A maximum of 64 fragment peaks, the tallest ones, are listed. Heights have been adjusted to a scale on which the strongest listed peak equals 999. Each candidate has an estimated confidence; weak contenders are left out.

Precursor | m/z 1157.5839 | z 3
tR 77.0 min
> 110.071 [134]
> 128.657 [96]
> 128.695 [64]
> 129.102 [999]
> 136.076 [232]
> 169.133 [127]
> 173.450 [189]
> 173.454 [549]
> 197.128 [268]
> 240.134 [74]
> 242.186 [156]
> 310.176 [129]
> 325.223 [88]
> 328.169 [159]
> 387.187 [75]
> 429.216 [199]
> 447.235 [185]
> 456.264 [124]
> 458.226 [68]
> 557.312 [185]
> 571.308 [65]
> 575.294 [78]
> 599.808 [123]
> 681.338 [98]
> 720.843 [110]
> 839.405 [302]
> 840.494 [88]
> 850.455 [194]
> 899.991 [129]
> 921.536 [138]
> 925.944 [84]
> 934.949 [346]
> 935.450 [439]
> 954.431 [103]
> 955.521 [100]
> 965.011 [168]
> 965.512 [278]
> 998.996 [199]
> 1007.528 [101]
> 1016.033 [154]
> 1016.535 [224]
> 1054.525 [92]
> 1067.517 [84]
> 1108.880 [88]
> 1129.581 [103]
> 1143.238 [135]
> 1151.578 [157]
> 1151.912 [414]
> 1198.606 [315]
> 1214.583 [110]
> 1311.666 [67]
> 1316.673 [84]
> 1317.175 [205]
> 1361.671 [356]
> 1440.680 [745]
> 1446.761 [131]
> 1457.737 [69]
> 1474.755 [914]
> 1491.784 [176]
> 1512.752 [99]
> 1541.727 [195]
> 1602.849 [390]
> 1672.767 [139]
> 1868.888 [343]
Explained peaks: 129.102 y(1)-H2O; 1474.755 b(13); 1440.680 y(11); 935.450 y(15)(2+) isotope; 1151.912 prec-NH3(3+); 1602.849 b(14); 1361.671 b(12); 934.949 y(15)(2+); 1868.888 y(15); 1198.606 b(11); 839.405 y(6); 965.512 b(17)(2+); 197.128 internal-PV; 136.076 immonium Y; 1016.535 b(18)(2+) isotope; 1317.175 b(23)(2+) isotope; 998.996 y(16)(2+); 429.216 internal-PVMT; 1541.727 y(12); 850.455 b(15)(2+); 447.235 y(3); 328.169 internal-PVM; 1151.578 prec-H2O(3+); 242.186 internal-LK; 1016.033 b(18)(2+); 1672.767 y(13); 110.071 immonium H; 1446.761 a(13); 310.176 y(2); 899.991 b(16)(2+); 169.133 internal-PV-CO; 456.264 internal-KPVM; 599.808 b(11)(2+); 1214.583 y(9); 720.843 y(11)(2+); 954.431 y(7); 1007.528 b(18)-NH3(2+); 955.521 b(9); 1512.752 b(26)(2+); 681.338 b(12)(2+); 325.223 internal-KPV; 840.494 b(8); 1316.673 b(23)(2+); 1067.517 y(8); 925.944 y(15)-H2O(2+); 575.294 y(4); 387.187 b(4); 240.134 b(3)-H2O; 1457.737 b(13)-NH3; 458.226 b(5); 571.308 b(6)
Potential peptides:
1) GSLEALIRDNEYLKPVMTPEFLDTYQHYK - almost certain
Molecular formula: C158H240N38O48S; Explained intensity: 84%

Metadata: The study covers Sulfurospirillum multivorans and Sulfurospirillum cavolei NBRC 109482. Recorded for this sample: material: cells; extract: crude extract, short SDS gel cleanup. For digestion, trypsin was used. Setup: Orbitrap Fusion, HCD.